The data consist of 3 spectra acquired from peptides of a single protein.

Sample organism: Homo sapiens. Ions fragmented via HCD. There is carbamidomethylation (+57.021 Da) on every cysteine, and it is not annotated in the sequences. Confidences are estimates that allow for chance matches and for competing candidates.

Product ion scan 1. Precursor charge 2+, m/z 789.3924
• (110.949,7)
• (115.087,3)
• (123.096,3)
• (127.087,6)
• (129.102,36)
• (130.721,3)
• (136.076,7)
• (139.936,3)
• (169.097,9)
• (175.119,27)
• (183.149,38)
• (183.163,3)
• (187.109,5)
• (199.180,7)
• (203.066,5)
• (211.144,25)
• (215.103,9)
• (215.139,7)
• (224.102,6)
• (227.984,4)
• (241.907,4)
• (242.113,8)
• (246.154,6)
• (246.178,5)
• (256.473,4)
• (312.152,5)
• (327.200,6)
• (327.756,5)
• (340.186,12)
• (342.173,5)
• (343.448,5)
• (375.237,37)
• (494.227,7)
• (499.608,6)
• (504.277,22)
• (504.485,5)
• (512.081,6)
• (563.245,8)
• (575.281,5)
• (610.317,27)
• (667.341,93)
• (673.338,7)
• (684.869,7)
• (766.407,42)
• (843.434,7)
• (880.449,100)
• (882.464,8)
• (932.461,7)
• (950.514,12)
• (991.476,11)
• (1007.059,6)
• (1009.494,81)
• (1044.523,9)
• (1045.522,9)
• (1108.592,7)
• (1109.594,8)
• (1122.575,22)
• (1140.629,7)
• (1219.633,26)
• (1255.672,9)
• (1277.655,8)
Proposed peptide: VDSGPLENVYESIR
Confidence: high, 99%
Alternative assignments: n/a
Peak identities: 175.119 = y1, 375.237 = y3, 504.277 = y4, 667.341 = y5, 766.407 = y6, 880.449 = y7, 1009.494 = y8, 1122.575 = y9, 1219.633 = y10, 610.317 = y10++, 215.103 = b2, 991.476 = y8-H2O, 673.338 = y12-H2O++, 187.109 = a2, 183.149 = internal PL-CO, 203.066 = internal DS, 211.144 = internal PL, 224.102 = internal SGP-H2O, 242.113 = internal SGP, 340.186 = internal PLE, 136.076 = imm. Y

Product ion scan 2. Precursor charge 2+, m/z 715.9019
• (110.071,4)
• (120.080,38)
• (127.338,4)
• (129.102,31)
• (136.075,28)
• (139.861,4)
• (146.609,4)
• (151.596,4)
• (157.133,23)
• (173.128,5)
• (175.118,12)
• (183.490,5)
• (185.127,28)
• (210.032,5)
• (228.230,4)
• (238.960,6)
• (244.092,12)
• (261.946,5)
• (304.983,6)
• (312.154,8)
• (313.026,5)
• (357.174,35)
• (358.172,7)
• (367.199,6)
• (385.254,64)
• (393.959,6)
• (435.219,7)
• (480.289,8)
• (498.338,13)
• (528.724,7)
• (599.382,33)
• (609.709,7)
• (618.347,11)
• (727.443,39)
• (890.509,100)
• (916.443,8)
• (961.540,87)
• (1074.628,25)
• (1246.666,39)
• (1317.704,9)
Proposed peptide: LAGDLAYQTLPLR
Confidence: high, 99%
Alternative assignments: n/a
Peak identities: 175.118 = y1, 385.254 = y3, 498.338 = y4, 599.382 = y5, 727.443 = y6, 890.509 = y7, 961.540 = y8, 1074.628 = y9, 1246.666 = y11, 1317.704 = y12, 185.127 = b2, 357.174 = b4, 916.443 = b9-NH3, 157.133 = a2, 244.092 = internal AGD, 136.075 = imm. Y

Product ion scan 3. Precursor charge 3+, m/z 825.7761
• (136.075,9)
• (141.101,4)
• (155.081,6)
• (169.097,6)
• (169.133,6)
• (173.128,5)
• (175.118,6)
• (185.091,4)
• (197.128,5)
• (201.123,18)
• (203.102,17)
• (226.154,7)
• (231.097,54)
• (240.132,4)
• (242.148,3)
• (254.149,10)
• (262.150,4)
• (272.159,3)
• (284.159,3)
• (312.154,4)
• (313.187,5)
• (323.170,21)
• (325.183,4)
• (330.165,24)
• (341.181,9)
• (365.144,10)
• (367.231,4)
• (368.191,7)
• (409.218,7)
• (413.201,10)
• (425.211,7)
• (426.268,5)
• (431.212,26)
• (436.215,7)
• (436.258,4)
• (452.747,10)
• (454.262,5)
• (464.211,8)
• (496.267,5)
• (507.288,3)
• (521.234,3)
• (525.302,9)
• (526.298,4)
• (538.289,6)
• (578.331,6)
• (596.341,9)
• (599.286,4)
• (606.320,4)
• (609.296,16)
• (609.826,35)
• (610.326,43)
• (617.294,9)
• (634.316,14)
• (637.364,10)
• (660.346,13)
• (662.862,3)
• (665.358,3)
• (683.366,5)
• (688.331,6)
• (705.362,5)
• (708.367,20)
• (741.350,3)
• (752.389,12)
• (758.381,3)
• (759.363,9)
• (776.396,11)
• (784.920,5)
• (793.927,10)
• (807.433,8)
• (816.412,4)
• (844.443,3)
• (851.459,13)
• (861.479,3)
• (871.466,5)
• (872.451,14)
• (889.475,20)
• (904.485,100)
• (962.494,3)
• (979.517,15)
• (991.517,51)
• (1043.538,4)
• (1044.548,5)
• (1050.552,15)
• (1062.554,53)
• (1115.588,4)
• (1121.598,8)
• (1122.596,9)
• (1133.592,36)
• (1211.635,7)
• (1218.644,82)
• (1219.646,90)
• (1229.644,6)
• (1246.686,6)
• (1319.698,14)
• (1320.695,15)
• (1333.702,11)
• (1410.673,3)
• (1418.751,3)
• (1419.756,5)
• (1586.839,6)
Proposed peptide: YSNVGLAALPGVSLAASPVVAEYAR
Confidence: high, 99%
Alternative assignments: n/a
Peak identities: 175.118 = y1, 409.218 = y3, 609.296 = y5, 708.367 = y6, 807.433 = y7, 904.485 = y8, 452.747 = y8++, 991.517 = y9, 496.267 = y9++, 1062.554 = y10, 1133.592 = y11, 1246.686 = y12, 1333.702 = y13, 1586.839 = y16, 793.927 = y16++, 365.144 = b3, 464.211 = b4, 521.234 = b5, 634.316 = b6, 776.396 = b8, 889.475 = b9, 1043.538 = b11, 1229.644 = b13, 1044.548 = y10-H2O, 1115.588 = y11-H2O, 784.920 = y16-H2O++, 617.294 = b6-NH3, 688.331 = b7-NH3, 758.381 = b8-H2O, 759.363 = b8-NH3, 871.466 = b9-H2O, 872.451 = b9-NH3, 1211.635 = b13-H2O, 436.215 = a4, 606.320 = a6, 861.479 = a9, 242.148 = internal GLA, 254.149 = internal PGV, 272.159 = internal SLA, 284.159 = internal SPV, 313.187 = internal GLAA, 341.181 = internal PGVS, 367.231 = internal LPGV, 454.262 = internal PGVSL, 525.302 = internal PGVSLA, 136.075 = imm. Y
Apparently also in the isolation window: TEVTPAAQVDVLYSR, charge 2, m/z 824.93; its peaks: 231.097 = b2, 262.150 = y2, 330.165 = b3, 425.211 = y3, 431.212 = b4, 637.364 = y5, 752.389 = y6, 851.459 = y7, 979.517 = y8, 1050.552 = y9, 1121.598 = y10, 1218.644 = y11, 1319.698 = y12, 1418.751 = y13

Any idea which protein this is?
Lck-interacting transmembrane adapter 1 (LIME1, Q9H400).

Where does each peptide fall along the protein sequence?
YSNVGLAALPGVSLAASPVVAEYAR (145-169), LAGDLAYQTLPLR (229-241), VDSGPLENVYESIR (245-258).

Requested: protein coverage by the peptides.
Sequence coverage is 18% (52 of 295 residues).